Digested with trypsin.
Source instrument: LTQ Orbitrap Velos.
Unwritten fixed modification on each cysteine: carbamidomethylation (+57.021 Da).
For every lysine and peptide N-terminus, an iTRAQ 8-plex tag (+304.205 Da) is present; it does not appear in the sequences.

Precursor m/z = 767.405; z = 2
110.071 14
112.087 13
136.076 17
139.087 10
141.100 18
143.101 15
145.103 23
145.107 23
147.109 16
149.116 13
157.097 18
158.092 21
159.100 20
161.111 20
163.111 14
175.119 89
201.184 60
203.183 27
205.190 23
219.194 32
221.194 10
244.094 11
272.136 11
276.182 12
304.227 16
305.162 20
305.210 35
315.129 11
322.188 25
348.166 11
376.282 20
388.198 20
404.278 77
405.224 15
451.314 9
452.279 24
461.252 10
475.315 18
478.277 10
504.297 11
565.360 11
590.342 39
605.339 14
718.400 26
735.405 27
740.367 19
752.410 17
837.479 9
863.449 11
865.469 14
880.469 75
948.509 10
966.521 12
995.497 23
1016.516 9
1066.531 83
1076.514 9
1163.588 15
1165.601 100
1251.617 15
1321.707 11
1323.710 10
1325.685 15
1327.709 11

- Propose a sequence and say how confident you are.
  VADQFTVM(ox)FR (99%)

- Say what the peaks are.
  112.087: imm(R-17), 158.092: y1-17, 175.119: y1, 305.162: y2-17, 305.210: cleaved tag, 315.129: internal ADQ, 322.188: y2, 376.282: a1, 404.278: b1, 405.224: y3-64, 475.315: b2, 590.342: b3, 605.339: y5-64, 718.400: b4, 735.405: parent-64^2+, 752.410: y6-64, 837.479: a5, 865.469: b5, 880.469: y7-64, 948.509: b6-18, 966.521: b6, 995.497: y8-64, 1066.531: y9-64

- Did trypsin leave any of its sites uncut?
  Count: 0.

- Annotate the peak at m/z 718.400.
  The peak at m/z 718.400 comes from b4, that is, the first 4 residues (VADQ), charge 1+.